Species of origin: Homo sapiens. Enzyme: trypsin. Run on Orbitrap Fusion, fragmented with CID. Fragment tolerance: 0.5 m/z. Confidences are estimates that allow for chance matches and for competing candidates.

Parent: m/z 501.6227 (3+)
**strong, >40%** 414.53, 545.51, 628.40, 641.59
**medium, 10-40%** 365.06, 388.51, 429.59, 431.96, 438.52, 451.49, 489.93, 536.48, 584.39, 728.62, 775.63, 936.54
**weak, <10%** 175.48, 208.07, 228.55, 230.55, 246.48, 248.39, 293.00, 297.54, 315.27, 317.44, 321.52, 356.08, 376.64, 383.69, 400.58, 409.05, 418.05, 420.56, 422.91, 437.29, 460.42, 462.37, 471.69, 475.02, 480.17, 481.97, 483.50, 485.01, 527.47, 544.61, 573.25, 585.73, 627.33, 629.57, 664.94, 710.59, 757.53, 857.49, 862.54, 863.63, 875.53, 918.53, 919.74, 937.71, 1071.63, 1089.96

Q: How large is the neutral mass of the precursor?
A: By the relation M = (m/z − 1.00728) × 3, M is 1501.846 Da.

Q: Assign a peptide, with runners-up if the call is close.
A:
1. [+229.1629]-GIVEFSGK[+42.0106]PAAR [firm]

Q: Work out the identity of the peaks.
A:
208.07,y4^2
246.48,y2
317.44,y3
321.52,y6^2
365.06,y7^2
388.51,b5^2
400.58,b2
414.53,y4
422.91,b6-H2O^2
429.59,y8-H2O^2
431.96,b6^2
438.52,y8^2
451.49,b7-H2O^2
536.48,b8-H2O^2
545.51,b8^2
584.39,y5
628.40,b4
641.59,y6
710.59,y7-H2O
728.62,y7
775.63,b5
862.54,b6
863.63,b6 M+1
875.53,y8
1089.96,b8